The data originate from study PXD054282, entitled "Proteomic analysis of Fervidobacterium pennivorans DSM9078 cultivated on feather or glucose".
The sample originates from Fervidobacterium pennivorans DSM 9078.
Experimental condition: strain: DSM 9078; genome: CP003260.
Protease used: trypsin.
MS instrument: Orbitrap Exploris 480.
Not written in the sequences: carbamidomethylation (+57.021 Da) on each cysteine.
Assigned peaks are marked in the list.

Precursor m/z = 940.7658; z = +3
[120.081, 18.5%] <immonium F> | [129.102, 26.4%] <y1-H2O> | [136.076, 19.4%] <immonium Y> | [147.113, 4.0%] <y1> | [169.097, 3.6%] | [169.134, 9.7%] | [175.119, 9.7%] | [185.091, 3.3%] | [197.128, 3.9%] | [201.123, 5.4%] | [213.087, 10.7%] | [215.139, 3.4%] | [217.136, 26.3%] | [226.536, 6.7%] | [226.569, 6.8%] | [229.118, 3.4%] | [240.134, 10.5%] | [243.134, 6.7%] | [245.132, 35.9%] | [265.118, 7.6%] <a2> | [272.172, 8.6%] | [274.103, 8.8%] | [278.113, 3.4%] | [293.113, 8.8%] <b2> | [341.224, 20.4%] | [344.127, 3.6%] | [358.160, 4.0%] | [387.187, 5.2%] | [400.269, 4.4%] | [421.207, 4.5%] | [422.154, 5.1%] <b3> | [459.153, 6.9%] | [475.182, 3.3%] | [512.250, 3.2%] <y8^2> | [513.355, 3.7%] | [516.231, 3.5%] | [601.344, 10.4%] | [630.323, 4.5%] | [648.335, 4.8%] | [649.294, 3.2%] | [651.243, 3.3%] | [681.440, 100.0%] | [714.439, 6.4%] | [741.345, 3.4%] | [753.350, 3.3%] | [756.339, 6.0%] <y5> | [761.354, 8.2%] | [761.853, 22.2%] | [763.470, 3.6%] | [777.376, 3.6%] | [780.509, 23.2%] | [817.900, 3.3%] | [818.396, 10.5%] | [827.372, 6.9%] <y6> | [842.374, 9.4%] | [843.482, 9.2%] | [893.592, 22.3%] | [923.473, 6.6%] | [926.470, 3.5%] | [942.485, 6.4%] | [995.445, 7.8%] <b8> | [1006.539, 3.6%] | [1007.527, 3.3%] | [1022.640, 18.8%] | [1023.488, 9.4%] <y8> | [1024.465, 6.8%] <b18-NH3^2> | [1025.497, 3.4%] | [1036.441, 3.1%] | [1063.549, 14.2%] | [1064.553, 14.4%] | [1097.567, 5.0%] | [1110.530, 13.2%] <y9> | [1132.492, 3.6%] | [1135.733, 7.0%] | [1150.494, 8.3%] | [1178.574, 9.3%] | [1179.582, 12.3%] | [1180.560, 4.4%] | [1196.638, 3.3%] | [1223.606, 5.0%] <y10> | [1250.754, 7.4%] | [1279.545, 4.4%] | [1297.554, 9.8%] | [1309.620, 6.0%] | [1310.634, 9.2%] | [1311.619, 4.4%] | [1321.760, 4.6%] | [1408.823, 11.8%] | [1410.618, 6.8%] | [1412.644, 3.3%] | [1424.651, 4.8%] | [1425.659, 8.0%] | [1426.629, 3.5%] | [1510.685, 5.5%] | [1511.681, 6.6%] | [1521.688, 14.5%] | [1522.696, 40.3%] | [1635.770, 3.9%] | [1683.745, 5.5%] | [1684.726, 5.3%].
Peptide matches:
  YEEFKPSNPFDDQLSPVAWEMYK, probability 0.45
  YEEFKPSNPFDDQISPVAWEMYK, probability 0.45
Precursor neutral mass: 2819.276 Da
Another precursor seems to contribute: EKYNIEEEDFISADLELVPALKPR, 3+, precursor 940.15. Ions: y1 175.119, y2 272.172, b3 421.207, b5 648.335, y6 681.440, b6 777.376, y7 780.509, y8 893.592, y9 1022.640, b9 1150.494, b10 1297.554, b14 1683.745